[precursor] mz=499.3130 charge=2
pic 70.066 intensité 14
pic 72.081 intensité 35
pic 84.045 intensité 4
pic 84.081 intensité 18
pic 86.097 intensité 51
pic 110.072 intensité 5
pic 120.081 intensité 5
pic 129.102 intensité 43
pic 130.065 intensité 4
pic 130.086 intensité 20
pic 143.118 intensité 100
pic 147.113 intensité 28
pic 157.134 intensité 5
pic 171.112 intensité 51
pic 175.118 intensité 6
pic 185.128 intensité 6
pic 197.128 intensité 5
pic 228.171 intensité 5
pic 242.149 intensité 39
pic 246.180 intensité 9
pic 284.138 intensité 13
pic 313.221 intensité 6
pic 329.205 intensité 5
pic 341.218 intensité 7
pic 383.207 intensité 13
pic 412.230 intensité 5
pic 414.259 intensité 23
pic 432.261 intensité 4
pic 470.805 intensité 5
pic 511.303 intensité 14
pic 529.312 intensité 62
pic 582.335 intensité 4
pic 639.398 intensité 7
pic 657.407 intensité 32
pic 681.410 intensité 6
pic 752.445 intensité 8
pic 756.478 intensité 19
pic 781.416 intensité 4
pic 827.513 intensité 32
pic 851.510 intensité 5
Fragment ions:
143.118,a(2)
529.312,y(4)
86.097,immonium L/I
171.112,b(2)
129.102,y(1)-H2O
242.149,b(3)
72.081,immonium V
827.513,y(7)
657.407,y(5)
147.113,y(1)
414.259,y(7)++
130.086,y(1)-NH3
756.478,y(6)
84.081,immonium K-NH3
70.066,immonium P
511.303,y(4)-H2O
383.207,int PWV
284.138,int PW
246.180,y(2)
752.445,b(7)
341.218,b(4)
313.221,a(4)
185.128,int LA
228.171,y(2)-H2O
470.805,y(8)++
157.134,int LA-CO
851.510,b(8)
412.230,int KPW
329.205,y(5)++
432.261,y(3)
Candidates, best first:
1) GLAVKPWVK, 99%
Modified residues: none; Molecular formula: C49H80N12O10; Calculated mass: 996.6120 Da; Mass error: -0.6 ppm; Explained intensity: 93%; Cleavages seen: 8 of 8; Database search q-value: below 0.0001; Protein match: Aconitate hydratase A (RAM_25225, A0A9R0NZK6); Position in protein: 497-505; Species: Amycolatopsis mediterranei; Measured neutral mass: 996.611 Da

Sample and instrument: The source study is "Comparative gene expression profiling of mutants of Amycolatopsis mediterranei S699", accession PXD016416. The sample was taken from Amycolatopsis mediterranei S699. Sample details: material: cells. Peptides were generated by digestion with trypsin. Instrument = Q Exactive.